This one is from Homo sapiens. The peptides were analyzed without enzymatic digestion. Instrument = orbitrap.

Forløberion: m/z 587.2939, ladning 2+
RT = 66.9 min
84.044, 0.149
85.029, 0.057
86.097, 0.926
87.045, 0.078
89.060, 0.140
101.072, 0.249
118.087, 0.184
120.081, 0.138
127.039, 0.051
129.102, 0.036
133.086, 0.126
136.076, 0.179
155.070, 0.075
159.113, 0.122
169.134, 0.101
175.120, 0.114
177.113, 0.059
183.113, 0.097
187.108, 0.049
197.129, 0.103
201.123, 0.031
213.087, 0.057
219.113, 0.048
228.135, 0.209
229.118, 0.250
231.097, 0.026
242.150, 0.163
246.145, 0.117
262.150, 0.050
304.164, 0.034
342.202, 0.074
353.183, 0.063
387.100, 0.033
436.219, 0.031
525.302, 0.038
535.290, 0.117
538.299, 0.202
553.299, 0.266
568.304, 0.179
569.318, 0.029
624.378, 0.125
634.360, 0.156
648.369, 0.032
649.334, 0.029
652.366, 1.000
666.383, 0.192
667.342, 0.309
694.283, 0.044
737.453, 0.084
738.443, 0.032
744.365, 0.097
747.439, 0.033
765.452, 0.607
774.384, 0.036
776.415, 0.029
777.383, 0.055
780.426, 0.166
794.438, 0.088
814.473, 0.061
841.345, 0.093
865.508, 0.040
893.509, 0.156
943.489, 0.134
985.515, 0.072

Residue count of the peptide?
Peptide length = 9 residues.

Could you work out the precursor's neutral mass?
Evaluating 2 × (m/z − 1.00728) gives 1172.573 Da.

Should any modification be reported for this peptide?
The answer is no.

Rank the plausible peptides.
  ETYLEYISR | 0.99

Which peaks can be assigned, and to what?
175.120 y(1) | 262.150 y(2) | 538.299 y(4) | 667.342 y(5) | 780.426 y(6) | 943.489 y(7) | 231.097 b(2) | 649.334 y(5)-H2O | 213.087 b(2)-H2O | 84.044 immonium E-H2O | 86.097 immonium L/I | 136.076 immonium Y

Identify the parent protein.
Membrane-associated guanylate kinase, WW and PDZ domain-containing protein 2 (MAGI2, Q86UL8), residues 545 to 553.

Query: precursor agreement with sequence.
Calculation gives m/z 587.2930, hence an error of +1.6 ppm.

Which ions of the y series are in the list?
y1, y2, y4, y5, y6 and y7.